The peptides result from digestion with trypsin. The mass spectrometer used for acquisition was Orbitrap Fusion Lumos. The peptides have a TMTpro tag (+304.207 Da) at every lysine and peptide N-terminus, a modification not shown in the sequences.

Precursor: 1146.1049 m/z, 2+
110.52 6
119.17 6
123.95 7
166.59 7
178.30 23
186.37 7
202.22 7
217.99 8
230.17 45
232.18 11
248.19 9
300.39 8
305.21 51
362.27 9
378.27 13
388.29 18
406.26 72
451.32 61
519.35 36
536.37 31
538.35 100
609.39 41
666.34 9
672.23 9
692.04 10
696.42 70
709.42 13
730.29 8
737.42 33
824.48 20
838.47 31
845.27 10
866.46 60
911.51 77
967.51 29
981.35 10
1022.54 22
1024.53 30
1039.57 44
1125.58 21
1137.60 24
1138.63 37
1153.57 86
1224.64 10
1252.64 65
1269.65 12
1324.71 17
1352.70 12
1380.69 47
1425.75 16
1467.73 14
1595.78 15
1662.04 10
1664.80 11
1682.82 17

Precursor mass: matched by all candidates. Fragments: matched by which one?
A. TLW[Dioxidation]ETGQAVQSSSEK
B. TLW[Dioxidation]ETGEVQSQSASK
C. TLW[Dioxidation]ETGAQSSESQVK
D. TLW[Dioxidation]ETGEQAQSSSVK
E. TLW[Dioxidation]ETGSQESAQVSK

B = TLW[Dioxidation]ETGEVQSQSASK. Ion types: b and y; matched: 9 for A, 22 for B, 9 for C, 11 for D and 10 for E.

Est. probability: 90%
Peak identities:
- 305.21: intact tag
- 378.27: a1
- 406.26: b1
- 451.32: y1
- 519.35: b2
- 538.35: y2
- 609.39: y3
- 696.42: y4
- 709.42: a3
- 737.42: b3
- 824.48: y5
- 838.47: a4
- 866.46: b4
- 911.51: y6
- 967.51: b5
- 1022.54: y7-NH3
- 1024.53: b6
- 1039.57: y7
- 1125.58: a7
- 1137.60: prec-NH3++
- 1138.63: y8
- 1153.57: b7
- 1224.64: a8
- 1252.64: b8
- 1324.71: y10
- 1352.70: a9
- 1380.69: b9
- 1425.75: y11
- 1467.73: b10
- 1595.78: b11
- 1664.80: b12-H2O
- 1682.82: b12